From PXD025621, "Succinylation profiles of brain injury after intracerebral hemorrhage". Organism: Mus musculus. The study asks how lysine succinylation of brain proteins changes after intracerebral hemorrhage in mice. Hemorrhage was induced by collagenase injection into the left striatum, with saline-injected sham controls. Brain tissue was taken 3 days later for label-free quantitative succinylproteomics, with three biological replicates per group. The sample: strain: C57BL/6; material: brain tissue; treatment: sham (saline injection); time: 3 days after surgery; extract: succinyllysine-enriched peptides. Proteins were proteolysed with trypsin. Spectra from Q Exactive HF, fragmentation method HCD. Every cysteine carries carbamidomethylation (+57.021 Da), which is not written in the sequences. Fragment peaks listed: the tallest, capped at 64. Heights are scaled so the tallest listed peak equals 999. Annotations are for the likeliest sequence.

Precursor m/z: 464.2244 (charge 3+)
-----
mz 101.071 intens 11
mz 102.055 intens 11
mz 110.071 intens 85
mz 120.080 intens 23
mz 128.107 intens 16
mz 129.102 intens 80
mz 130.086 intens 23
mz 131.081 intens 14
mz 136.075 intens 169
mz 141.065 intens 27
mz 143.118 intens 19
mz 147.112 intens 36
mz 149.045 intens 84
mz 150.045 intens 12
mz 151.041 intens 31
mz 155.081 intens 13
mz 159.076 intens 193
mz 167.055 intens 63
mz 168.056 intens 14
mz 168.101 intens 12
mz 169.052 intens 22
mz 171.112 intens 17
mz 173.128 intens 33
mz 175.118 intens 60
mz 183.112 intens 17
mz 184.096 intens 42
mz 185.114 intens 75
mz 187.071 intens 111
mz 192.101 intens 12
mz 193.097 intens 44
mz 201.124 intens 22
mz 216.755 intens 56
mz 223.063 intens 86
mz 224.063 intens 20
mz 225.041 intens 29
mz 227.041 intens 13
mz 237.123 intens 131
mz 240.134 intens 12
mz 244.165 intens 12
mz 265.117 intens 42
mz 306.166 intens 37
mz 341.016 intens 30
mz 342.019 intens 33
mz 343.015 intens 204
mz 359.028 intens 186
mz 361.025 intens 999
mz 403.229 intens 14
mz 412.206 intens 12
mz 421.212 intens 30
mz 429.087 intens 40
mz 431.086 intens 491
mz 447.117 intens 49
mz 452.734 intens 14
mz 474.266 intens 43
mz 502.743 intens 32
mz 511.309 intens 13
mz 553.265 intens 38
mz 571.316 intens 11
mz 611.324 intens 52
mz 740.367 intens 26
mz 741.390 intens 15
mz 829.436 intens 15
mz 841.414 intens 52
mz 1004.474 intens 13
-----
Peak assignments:
- y1 +R, 175.118
- y2 +K[Succinyl], 403.229
- y3 +A, 474.266
- y4 +H, 611.324
- y4(2+), 306.166
- y5 +E, 740.367
- y6 +T, 841.414
- y6(2+), 421.212
- y7 +Y, 1004.474
- y7(2+), 502.743
- y8(2+) +T, 553.265
- b2 +DA, 187.071
- y6-18(2+), 412.206
- a2, 159.076
- immonium E, 102.055
- immonium H, 110.071
- immonium Y, 136.075
Ranked matches:
1. DAVTYTEHAK[Succinyl]R [0.99]
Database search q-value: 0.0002; Precursor neutral mass: 1389.651 Da; Order not fixed by the main ion series: D1-A2